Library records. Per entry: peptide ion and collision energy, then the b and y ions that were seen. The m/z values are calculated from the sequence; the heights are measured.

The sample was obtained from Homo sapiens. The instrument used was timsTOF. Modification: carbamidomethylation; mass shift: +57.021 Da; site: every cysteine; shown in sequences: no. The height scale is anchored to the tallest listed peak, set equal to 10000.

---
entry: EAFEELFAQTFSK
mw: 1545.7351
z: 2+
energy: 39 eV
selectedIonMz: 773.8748
mz: [610.320,828.425,234.145,1346.663,681.357,477.198,606.241,941.509,719.325,1199.594,381.213,1070.552,1400.637,348.155,937.430,482.261]
h: [10000,7520,7217,6616,6392,5864,5112,4661,4211,4211,3232,3157,3157,2932,1504,902]
ann: ["y_5","y_7","y_2","y_11","y_6","b_4","b_5","y_8","b_6","y_10","y_3","y_9","b_12","b_3","b_8","y_4"]

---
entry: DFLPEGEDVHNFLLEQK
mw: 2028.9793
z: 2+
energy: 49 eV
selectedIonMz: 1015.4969
mz: [263.103,1127.621,404.214,1028.552,1654.807,630.382,777.451,376.187,1139.500,1002.441,1557.754,891.493,517.298]
h: [10000,8125,7710,6562,5312,5103,4895,4688,4062,3542,3020,2500,2291]
ann: ["b_2","y_9","y_3","y_8","y_14","y_5","y_6","b_3","b_10","b_9","y_13","y_7","y_4"]

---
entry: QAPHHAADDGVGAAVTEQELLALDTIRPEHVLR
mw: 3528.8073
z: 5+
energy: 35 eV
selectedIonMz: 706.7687
mz: [550.249,710.407,500.715,823.491,766.949,699.331,814.377,578.760,674.888,952.042,943.402,614.279,888.012,618.346,560.833,649.797,286.140,942.927,1016.563,1152.140,297.156,1000.423,1298.587,524.330,750.426,571.274,1067.087]
h: [10000,8452,7217,6235,5308,5205,5205,4434,4434,4382,4226,4124,3711,3608,3506,3298,3247,3247,3196,3145,3093,2319,2217,2113,1753,1031,464]
ann: ["b_11++","y_12++","b_10++","y_14++","y_13++","b_15++","b_17++","b_12++","y_11++","y_16++","b_9","b_13++","y_15++","y_10++","y_9++","b_14++","b_5++","b_19++","y_17++","y_20++","b_3","b_10","b_14","y_4","y_6","b_5","y_18++"]

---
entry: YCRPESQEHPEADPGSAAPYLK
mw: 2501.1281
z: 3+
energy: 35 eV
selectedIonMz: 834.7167
mz: [800.328,903.493,920.881,921.388,1050.431,525.719,520.313,594.249,707.296,991.919,1187.490,662.387,1018.520,1090.024,1315.653]
h: [10000,10000,7900,7700,7402,7202,7002,6499,6001,5498,4299,3899,3601,3401,2100]
ann: ["b_13++","y_9","b_16++","b_7","b_8","b_8++","y_4","b_9++","b_11++","b_18++","b_9","y_6","y_10","y_20++","y_13"]

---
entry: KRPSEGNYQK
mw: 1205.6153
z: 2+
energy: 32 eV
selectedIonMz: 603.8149
mz: [598.331,769.395,922.427,932.458,1060.517,655.352,552.278,609.299]
h: [10000,7095,6978,6396,6396,5815,5117,2209]
ann: ["b_5","b_7","y_8","b_8","b_9","b_6","y_4","y_5"]

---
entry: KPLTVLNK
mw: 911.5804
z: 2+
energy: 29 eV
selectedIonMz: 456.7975
mz: [784.493,652.439,539.355,473.308,687.440,440.287,574.356,261.156,339.239,374.240,766.482]
h: [10000,5469,5024,4756,4045,3777,3601,3379,2756,2489,2222]
ann: ["y_7","b_6","b_5","y_4","y_6","b_4","y_5","y_2","b_3","y_3","b_7"]

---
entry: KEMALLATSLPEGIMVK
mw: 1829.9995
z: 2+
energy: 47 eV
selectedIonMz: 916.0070
mz: [573.307,547.327,773.423,377.222,973.539,686.391,1258.708,1074.586,945.507,1145.623,460.222,757.428,886.507]
h: [10000,8770,6724,5654,5493,5244,5083,4753,3936,3853,3442,3196,2213]
ann: ["b_5","y_5","y_7","y_3","y_9","b_6","y_12","y_10","b_9","y_11","b_4","b_7","y_8"]

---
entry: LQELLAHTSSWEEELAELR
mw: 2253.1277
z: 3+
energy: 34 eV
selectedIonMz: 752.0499
mz: [793.876,730.409,488.283,762.870,417.246,1266.648,601.367,993.536,1071.029,942.479,1080.568,1007.000,668.398,484.277,859.452]
h: [10000,9751,9668,9668,7500,7168,6748,5498,5332,5083,4666,4583,3916,3333,2167]
ann: ["y_13++","y_6","y_4","b_13++","y_3","b_11","y_5","b_9","y_18++","y_16++","b_10","y_17++","b_6","b_4","y_7"]

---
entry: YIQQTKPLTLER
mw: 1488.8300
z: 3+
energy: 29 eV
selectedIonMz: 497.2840
mz: [728.430,607.349,631.377,518.293,405.213,428.766,543.319,957.573,364.719,417.246,856.525,663.891,1085.631]
h: [10000,4448,4136,4023,3230,2664,2267,1785,1416,1246,1133,991,255]
ann: ["y_6","y_10++","y_5","y_4","b_3","y_7++","y_9++","y_8","y_6++","y_3","y_7","y_11++","y_9"]

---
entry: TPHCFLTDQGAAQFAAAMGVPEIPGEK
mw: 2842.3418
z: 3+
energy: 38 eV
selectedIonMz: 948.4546
mz: [858.894,430.230,614.774,714.322,1127.577,769.409,868.477,486.716,543.314,808.411,988.443,550.745,857.397,1037.977,823.375,843.930,972.424,1269.651,1207.567,959.932,925.499,894.412,1299.579,1056.539,787.856,756.350,1198.614]
h: [10000,7437,6753,6597,6128,5552,5552,4922,4556,4451,4451,4292,4084,4084,3926,3821,3298,3142,3037,2776,2566,2356,2251,2146,2042,1937,1675]
ann: ["b_16++","y_4","b_11++","b_13++","y_11","y_7","y_8","b_8++","y_5","y_16++","b_19++","b_9++","b_7","b_20++","b_15++","y_17++","b_8","y_13","b_23++","b_18++","y_9","b_17++","b_12","y_10","b_14++","b_6","y_12"]

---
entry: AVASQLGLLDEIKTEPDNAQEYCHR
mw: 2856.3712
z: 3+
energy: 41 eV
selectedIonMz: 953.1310
mz: [1059.481,963.410,645.270,472.209,1144.534,627.346,760.315,1116.024,329.182,1201.076,1308.622,880.905,853.514,570.325,740.430,764.314,312.178,1077.453,968.541,1344.140]
h: [10000,7153,6489,5894,5894,5693,5430,4834,4636,4304,3643,3311,3113,3047,2318,1920,1788,1390,1259,596]
ann: ["y_17++","y_7","y_10++","y_3","y_19++","b_7","y_12++","y_18++","b_4","y_20++","y_22++","y_14++","b_9","b_6","b_8","y_5","y_2","y_8","b_10","y_23++"]

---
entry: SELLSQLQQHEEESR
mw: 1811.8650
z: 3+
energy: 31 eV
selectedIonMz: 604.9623
mz: [685.818,742.360,457.702,578.273,798.902,443.250,521.731,217.082,914.396,1042.455,262.151,786.338,649.279,391.194,642.302,330.166,520.236,1155.539,530.282]
h: [10000,5776,5459,4541,4065,3784,3745,3586,3386,3306,3147,3147,3108,2988,2351,2072,1952,1753,876]
ann: ["y_11++","y_12++","y_7++","y_9++","y_13++","b_4","y_8++","b_2","y_7","y_8","y_2","y_6","y_5","y_3","y_10++","b_3","y_4","y_9","b_5"]

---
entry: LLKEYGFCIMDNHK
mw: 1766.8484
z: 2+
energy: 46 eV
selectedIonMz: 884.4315
mz: [757.366,704.398,398.215,647.376,851.466,1121.487,227.175,644.282,484.313,513.242,355.270,1413.593,1011.497,1541.688,917.397,1064.465]
h: [10000,9141,6382,6284,6001,6001,4856,4570,4380,3809,3047,2666,2285,2095,857,857]
ann: ["y_6","b_6","y_3","b_5","b_7","y_9","b_2","y_5","b_4","y_4","b_3","y_11","b_8","y_12","y_7","y_8"]